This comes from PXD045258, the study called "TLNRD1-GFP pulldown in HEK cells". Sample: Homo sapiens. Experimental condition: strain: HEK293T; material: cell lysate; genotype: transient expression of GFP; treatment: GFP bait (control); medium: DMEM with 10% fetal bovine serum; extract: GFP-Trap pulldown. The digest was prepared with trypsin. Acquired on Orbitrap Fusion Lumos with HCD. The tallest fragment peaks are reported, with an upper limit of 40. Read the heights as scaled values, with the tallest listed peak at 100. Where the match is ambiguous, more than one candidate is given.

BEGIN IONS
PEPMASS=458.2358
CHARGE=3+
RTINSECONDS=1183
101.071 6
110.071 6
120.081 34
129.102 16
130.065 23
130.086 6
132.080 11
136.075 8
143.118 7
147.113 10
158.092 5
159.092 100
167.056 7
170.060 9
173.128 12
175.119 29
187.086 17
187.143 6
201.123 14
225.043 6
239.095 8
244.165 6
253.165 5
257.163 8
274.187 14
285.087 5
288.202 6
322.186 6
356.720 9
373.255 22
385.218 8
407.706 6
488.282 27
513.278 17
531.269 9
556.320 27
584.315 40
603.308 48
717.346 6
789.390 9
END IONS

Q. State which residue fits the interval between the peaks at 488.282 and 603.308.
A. The gap comes to 115.026. The residue that fits is aspartate (D), residue mass 115.027.

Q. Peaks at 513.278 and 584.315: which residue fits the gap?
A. It works out to 71.037, which fits alanine (A) (residue mass 71.037).

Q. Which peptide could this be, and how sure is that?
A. IRDQAWDDVVR (99%)

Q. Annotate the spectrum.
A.
- immonium Q, 101.071
- y_1-NH3, 158.092
- immonium W, 159.092
- y_1, 175.119
- b_2-NH3, 253.165
- y_2-NH3, 257.163
- y_2, 274.187
- y_3, 373.255
- b_3, 385.218
- y_4, 488.282
- b_4, 513.278
- a_5, 556.320
- b_5, 584.315
- y_5, 603.308
- y_6, 789.390